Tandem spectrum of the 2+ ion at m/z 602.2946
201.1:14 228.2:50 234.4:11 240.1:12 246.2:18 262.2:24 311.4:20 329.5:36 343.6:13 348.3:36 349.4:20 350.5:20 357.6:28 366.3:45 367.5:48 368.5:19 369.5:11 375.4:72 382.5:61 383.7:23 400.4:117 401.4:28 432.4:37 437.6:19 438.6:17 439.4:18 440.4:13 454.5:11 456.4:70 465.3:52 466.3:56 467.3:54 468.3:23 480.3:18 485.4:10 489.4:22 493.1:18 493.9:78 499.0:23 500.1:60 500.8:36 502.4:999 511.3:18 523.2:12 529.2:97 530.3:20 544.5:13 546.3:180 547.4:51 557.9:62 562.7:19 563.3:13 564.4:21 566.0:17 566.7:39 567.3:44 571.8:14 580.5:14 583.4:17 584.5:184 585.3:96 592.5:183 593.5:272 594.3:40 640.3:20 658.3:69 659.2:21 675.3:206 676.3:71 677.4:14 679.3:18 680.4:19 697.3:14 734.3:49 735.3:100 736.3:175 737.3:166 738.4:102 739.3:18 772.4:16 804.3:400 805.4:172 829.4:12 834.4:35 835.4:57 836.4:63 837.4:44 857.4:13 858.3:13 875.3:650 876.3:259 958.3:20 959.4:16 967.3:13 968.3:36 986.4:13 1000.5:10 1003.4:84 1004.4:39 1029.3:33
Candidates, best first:
1. AEKAEENWAR, probability 90%
PTMs: none
Calculated monoisotopic mass: 1202.5680 Da
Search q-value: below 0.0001
Taxon: Bemisia tabaci
Neutral mass: 1202.575 Da
Stretches of unproven order: A1-E2, N7-W8, A9-R10
Peak annotations: y8++ at 502.4, y7+ at 875.3, y6+ at 804.3, prec-H2O++ at 593.5, y7+ isotope at 876.3, y5+ at 675.3, y4+ at 546.3, y6+ isotope at 805.4, b5+ at 529.2, y8+ at 1003.4, y5+ isotope at 676.3, y4+ isotope at 547.4, y8+ isotope at 1004.4, b6-H2O+ at 640.3, b8+ at 958.3, b5+ isotope at 530.3

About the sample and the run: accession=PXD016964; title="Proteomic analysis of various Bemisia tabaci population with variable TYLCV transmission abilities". Sample origin: Bemisia tabaci. Adults ground in liquid nitrogen, TCA-acetone precipitation, urea solubilisation, DTT reduction, MMTS blocking, trypsin digestion, SPE desalting; nanoLC C18 on LTQ Orbitrap Velos, top-10 DDA, triplicate injections with blanks. Conditions of this sample: material: whole adult insects; medium: cotton seedlings. Protease for the digest: trypsin. Run on LTQ Orbitrap Velos. Fragment tolerance: 0.5 m/z.